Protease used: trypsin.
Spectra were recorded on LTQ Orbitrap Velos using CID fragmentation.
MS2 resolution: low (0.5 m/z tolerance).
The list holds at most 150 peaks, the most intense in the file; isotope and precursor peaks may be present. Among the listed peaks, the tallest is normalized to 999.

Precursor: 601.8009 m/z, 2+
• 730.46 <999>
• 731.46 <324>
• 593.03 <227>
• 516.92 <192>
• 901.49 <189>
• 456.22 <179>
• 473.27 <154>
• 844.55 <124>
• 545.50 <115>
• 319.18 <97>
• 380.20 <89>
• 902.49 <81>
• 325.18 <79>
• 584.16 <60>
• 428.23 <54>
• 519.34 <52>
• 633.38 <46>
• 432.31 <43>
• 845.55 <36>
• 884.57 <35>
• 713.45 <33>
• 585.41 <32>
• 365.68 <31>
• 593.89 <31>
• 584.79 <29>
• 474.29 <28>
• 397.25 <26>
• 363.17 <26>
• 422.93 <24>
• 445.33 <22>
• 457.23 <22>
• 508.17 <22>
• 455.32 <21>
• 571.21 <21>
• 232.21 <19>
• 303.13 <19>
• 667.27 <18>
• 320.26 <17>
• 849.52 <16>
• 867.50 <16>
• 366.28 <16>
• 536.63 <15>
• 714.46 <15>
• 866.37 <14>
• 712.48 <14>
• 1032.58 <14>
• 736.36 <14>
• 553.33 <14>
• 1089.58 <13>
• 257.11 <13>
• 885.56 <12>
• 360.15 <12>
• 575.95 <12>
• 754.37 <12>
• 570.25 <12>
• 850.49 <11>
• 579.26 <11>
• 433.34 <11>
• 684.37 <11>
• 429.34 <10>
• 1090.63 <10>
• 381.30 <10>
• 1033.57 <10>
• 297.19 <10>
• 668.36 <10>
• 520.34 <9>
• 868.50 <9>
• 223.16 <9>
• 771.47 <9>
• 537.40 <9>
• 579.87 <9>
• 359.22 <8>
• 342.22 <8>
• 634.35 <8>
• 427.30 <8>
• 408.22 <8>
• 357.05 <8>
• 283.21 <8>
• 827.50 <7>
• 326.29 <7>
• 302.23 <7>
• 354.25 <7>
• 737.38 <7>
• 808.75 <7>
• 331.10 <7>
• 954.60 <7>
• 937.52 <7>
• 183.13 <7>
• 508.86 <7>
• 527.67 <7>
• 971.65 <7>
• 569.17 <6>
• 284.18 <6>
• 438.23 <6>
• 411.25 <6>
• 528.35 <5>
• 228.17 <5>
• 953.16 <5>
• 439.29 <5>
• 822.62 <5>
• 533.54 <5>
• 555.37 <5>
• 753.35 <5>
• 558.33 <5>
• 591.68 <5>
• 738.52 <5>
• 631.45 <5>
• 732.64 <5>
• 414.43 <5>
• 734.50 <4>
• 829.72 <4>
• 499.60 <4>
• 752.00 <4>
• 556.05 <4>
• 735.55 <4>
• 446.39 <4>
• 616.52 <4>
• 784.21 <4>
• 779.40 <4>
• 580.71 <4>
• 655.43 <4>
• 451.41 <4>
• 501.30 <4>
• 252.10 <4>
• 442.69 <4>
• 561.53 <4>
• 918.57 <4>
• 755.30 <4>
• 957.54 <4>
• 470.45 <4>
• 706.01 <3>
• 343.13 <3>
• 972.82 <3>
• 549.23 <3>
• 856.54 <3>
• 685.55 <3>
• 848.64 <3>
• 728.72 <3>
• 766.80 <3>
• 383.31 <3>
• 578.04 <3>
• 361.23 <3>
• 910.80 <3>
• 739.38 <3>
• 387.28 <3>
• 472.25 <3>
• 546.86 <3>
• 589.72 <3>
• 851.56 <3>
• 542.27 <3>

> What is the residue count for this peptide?
12 residues.

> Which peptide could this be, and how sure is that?
LGMGNPNSLSGR
How sure: almost certain

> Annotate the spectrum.
319.18 y3 | 365.68 y7^2+ | 422.93 y8^2+ | 432.31 y4 | 433.34 y4 isotope | 445.33 a5 | 455.32 b5-18 | 456.22 b5-17 | 457.23 b5-17 isotope | 473.27 b5 | 474.29 b5 isotope | 516.92 y10^2+ | 519.34 y5 | 520.34 y5 isotope | 545.50 y11^2+ | 593.03 precursor-18^2+ | 633.38 y6 | 634.35 y6 isotope | 713.45 y7-17 | 714.46 y7-17 isotope | 730.46 y7 | 731.46 y7 isotope | 844.55 y8 | 845.55 y8 isotope | 884.57 b9 | 885.56 b9 isotope | 901.49 y9 | 902.49 y9 isotope

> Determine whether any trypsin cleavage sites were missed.
None were missed.

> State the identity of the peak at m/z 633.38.
m/z 633.38 = y6; the last 6 residues (NSLSGR), charge 1+.

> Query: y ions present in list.
y3, y4, y5, y6, y7, y8, y9, y10 and y11.